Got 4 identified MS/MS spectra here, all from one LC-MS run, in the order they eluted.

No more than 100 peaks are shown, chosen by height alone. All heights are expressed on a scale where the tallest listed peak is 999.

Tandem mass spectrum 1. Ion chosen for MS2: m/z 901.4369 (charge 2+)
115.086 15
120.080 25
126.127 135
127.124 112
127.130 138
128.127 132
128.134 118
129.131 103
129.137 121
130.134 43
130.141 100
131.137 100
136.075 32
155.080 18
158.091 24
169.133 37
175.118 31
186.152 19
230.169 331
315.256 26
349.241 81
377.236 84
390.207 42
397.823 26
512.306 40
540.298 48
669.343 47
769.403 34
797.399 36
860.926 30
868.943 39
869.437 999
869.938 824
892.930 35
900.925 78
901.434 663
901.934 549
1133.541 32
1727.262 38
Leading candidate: (tmt)-FYEQM(ox)NGPVTAGSR (prob. 85%)
Elemental formula: C75[13C]4H121N20[15N]O25S
Mass error: -4.2 ppm
Identified fragments: 120.080 imm F, 126.127 tag reporter, 127.124 tag reporter, 127.130 tag reporter, 128.127 tag reporter, 128.134 tag reporter, 129.131 tag reporter, 129.137 tag reporter, 130.134 tag reporter, 130.141 tag reporter, 131.137 tag reporter, 136.075 imm Y, 158.091 y1-NH3, 175.118 y1, 230.169 tag ion, 349.241 a1, 377.236 b1, 390.207 y4, 512.306 a2, 540.298 b2, 669.343 b3, 769.403 a4, 797.399 b4, 869.437 p-CH4SO^2, 869.938 p-CH4SO^2+i, 892.930 p-NH3^2, 901.434 p^2, 901.934 p^2+i

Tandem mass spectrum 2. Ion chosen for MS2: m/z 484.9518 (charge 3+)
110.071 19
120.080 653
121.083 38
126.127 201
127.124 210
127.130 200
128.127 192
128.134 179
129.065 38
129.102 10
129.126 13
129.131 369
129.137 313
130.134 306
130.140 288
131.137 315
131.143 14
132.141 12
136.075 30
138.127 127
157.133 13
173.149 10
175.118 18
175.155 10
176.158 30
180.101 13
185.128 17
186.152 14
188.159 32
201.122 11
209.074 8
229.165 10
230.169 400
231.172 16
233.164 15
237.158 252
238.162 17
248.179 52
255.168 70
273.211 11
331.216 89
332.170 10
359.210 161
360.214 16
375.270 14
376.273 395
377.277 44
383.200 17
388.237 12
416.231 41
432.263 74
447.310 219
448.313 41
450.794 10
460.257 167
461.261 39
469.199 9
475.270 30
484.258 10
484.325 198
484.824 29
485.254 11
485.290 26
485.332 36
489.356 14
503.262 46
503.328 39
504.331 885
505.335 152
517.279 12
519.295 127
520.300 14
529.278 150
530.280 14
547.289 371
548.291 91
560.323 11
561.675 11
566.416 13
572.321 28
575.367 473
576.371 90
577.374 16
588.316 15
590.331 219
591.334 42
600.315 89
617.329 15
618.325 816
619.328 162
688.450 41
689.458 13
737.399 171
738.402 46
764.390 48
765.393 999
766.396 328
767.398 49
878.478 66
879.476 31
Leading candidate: (tmt)-ETSAFIAGAK(tmt) (prob. 99%)
Elemental formula: C60[13C]8H111N13[15N]2O19
Mass error: -3.7 ppm
Identified fragments: 120.080 imm F, 121.083 imm F+i, 126.127 tag reporter, 127.124 tag reporter, 127.130 tag reporter, 128.127 tag reporter, 128.134 tag reporter, 129.065 internal AG, 129.126 tag reporter, 129.131 tag reporter, 129.137 tag reporter, 130.134 tag reporter, 130.140 tag reporter, 131.137 tag reporter, 131.143 tag reporter, 132.141 tag reporter+i, 157.133 internal IA-CO, 185.128 internal IA, 230.169 tag ion, 231.172 tag ion+i, 331.216 a1, 359.210 b1, 360.214 b1+i, 376.273 y1, 377.277 y1+i, 432.263 a2, 447.310 y2, 448.313 y2+i, 460.257 b2, 461.261 b2+i, 504.331 y3, 505.335 y3+i, 519.295 a3, 520.300 a3+i, 529.278 b3-H2O, 530.280 b3-H2O+i, 547.289 b3, 548.291 b3+i, 575.367 y4, 576.371 y4+i, 577.374 y4+2i, 590.331 a4, 591.334 a4+i, 600.315 b4-H2O, 618.325 b4, 619.328 b4+i, 688.450 y5, 689.458 y5+i, 737.399 a5, 738.402 a5+i, 765.393 b5, 766.396 b5+i, 767.398 b5+2i, 878.478 b6, 879.476 b6+i

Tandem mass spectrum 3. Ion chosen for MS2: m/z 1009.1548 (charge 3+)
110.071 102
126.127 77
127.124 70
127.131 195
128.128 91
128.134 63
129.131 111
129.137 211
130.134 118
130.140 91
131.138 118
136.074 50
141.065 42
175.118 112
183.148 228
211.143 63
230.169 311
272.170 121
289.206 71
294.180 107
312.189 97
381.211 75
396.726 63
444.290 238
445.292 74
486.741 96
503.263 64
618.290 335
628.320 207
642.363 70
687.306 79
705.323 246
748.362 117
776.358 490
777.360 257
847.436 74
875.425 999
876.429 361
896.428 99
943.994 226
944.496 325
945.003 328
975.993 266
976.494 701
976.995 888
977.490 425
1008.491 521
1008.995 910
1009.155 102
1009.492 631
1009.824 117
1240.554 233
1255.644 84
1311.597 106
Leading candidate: (tmt)-ASDDSAVPLTSLAGEAAGASEGTSAGNHPR (prob. 90%)
Elemental formula: C121[13C]4H202N37[15N]O49
Mass error: -5.3 ppm
From protein: Sodium-dependent phosphate transporter 2 (Slc20a2, Q63488)
Taxon: Rattus norvegicus
Identified fragments: 110.071 imm H, 126.127 tag reporter, 127.124 tag reporter, 127.131 tag reporter, 128.128 tag reporter, 128.134 tag reporter, 129.131 tag reporter, 129.137 tag reporter, 130.134 tag reporter, 130.140 tag reporter, 131.138 tag reporter, 175.118 y1, 183.148 internal PL-CO, 211.143 internal PL, 230.169 tag ion, 272.170 y2, 294.180 internal PLT-H2O, 312.189 internal PLT, 503.263 b3, 618.290 b4, 687.306 b5-H2O, 705.323 b5, 748.362 a6, 776.358 b6, 777.360 b6+i, 847.436 a7, 875.425 b7, 876.429 b7+i, 896.428 y9, 1009.155 p^3, 1240.554 y13, 1311.597 y14

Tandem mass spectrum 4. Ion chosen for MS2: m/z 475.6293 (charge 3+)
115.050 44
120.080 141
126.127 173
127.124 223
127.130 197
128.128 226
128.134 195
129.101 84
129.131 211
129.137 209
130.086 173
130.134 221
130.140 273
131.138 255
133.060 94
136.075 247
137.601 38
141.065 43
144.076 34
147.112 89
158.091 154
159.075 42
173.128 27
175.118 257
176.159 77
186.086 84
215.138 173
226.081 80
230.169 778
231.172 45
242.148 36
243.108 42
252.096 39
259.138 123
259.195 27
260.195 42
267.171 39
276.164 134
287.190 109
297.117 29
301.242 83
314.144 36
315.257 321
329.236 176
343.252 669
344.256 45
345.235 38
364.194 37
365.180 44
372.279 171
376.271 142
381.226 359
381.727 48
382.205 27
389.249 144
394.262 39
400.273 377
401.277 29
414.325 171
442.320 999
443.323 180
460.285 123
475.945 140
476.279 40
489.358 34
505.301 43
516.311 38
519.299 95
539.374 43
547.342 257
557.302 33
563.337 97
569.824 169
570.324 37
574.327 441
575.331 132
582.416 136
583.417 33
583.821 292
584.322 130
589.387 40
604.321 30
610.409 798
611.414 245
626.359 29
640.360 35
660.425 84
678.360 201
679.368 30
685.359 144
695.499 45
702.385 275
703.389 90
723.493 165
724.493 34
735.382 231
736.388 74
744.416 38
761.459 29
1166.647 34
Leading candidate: (tmt)-LVPALQNAITR (prob. 99%)
Elemental formula: C61[13C]4H114N17[15N]O17
Mass error: -3.7 ppm
Identified fragments: 126.127 tag reporter, 127.124 tag reporter, 127.130 tag reporter, 128.128 tag reporter, 128.134 tag reporter, 129.131 tag reporter, 129.137 tag reporter, 130.134 tag reporter, 130.140 tag reporter, 131.138 tag reporter, 158.091 y1-NH3, 175.118 y1, 186.086 internal NA, 215.138 internal IT, 230.169 tag ion, 231.172 tag ion+i, 242.148 internal LQ, 243.108 internal QN, 259.138 y2-NH3, 276.164 y2, 314.144 internal QNA, 315.257 a1, 343.252 b1, 344.256 b1+i, 389.249 y3, 414.325 a2, 442.320 b2, 443.323 b2+i, 460.285 y4, 539.374 b3, 557.302 y5-NH3, 574.327 y5, 575.331 y5+i, 582.416 a4, 583.417 a4+i, 610.409 b4, 611.414 b4+i, 685.359 y6-NH3, 695.499 a5, 702.385 y6, 703.389 y6+i, 723.493 b5, 724.493 b5+i

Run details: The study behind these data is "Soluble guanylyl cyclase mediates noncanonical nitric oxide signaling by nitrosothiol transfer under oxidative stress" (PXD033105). Organisms in this study: Mus musculus and Rattus norvegicus. The study asks how soluble guanylyl cyclase (GC1) alpha subunit transfers nitrosothiols to other proteins (transnitrosation) under oxidative stress, including to oxidized thioredoxin 1 and RhoA. Cysteine S-nitrosation targets were identified by TMT-labelled quantitative proteomics with biotin-switch enrichment of modified peptides. The protease here was trypsin. Note that the instrument was Q Exactive HF.